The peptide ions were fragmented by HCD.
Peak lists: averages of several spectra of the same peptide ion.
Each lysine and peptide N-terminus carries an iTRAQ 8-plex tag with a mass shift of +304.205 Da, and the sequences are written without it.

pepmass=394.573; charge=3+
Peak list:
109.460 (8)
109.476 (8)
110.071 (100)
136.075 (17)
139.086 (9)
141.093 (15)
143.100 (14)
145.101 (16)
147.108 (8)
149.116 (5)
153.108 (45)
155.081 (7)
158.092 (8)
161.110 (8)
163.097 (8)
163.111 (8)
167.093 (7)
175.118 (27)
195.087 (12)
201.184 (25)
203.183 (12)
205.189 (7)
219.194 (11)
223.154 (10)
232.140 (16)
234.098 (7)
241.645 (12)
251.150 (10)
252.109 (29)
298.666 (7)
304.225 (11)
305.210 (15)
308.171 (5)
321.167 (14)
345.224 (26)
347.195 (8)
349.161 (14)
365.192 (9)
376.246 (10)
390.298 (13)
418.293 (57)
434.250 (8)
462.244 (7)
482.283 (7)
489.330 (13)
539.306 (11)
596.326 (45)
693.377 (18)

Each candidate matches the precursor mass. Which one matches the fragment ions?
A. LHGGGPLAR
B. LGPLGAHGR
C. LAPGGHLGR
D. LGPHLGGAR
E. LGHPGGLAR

Choice C, LAPGGHLGR. Series b and y, matched ions: 2 for A, 3 for B, 12 for C, 2 for D and 2 for E.

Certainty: near certain, 99%
Peak identities: 110.07 = immonium H | 418.29 = b1+ | 596.33 = y6+ | 252.11 = internal GGH | 175.12 = y1+ | 345.22 = y3+ | 693.38 = y7+ | 232.14 = y2+ | 305.21 = tag ion | 349.16 = internal PGGH | 489.33 = b2+ | 390.30 = a1+ | 241.65 = y4++ | 195.09 = internal GH | 539.31 = y5+ | 251.15 = internal HL | 223.15 = internal HL-CO | 365.19 = internal GGHL | 158.09 = y1-NH3+ | 347.20 = y7++ | 167.09 = internal GH-CO | 298.67 = y6++ | 462.24 = internal PGGHL | 155.08 = internal PG | 482.28 = y4+ | 308.17 = internal GHL